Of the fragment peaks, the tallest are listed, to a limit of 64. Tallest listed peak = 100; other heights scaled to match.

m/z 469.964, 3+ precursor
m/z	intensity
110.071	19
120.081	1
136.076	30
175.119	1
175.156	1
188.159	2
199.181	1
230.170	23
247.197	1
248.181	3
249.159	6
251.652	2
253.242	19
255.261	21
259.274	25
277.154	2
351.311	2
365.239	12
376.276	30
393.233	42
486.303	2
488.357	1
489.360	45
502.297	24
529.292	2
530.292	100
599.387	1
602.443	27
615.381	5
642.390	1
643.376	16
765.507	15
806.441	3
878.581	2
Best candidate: [TMT6plex]-YHIYLLK[TMT6plex], probability 0.99
Modifications: a TMT 6/10/11-plex tag on the N-terminus and a TMT 6/10/11-plex tag on K7; Elemental formula: C64[13C]8H112N12[15N]2O14; Calculated mass: 1406.8692 Da; Intensity explained: 82%; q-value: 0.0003; Protein: aspartate transaminase (MGAL_10B042773, A0A8B6GLQ5); Location: 371-377; Observed mass: 1406.870 Da; Order not shown by the fragments: none
Annotation: 110.071 (Imm-H), 136.076 (Imm-Y), 230.170 (tag ion), 249.159 (internal IY-CO), 277.154 (internal IY), 365.239 (a1), 376.276 (y1), 393.233 (b1), 489.360 (y2), 502.297 (a2), 530.292 (b2), 602.443 (y3), 615.381 (a3), 643.376 (b3), 765.507 (y4), 806.441 (b4)

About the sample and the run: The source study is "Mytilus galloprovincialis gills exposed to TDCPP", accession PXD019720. The sample analysed here came from Mytilus galloprovincialis. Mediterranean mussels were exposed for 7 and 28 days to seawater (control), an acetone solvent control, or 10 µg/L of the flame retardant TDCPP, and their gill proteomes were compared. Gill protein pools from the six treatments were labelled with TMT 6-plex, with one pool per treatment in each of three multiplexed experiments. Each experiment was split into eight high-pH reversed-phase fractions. Experimental condition: run type: fraction series; material: gills; mixed conditions: control, solvent control (acetone) and TDCPP 10 µg/L at 7 and 28 days; extract: high pH reversed-phase peptide fraction; fraction: fraction 8. The digestion used trypsin. For these measurements the instrument was LTQ Orbitrap Elite.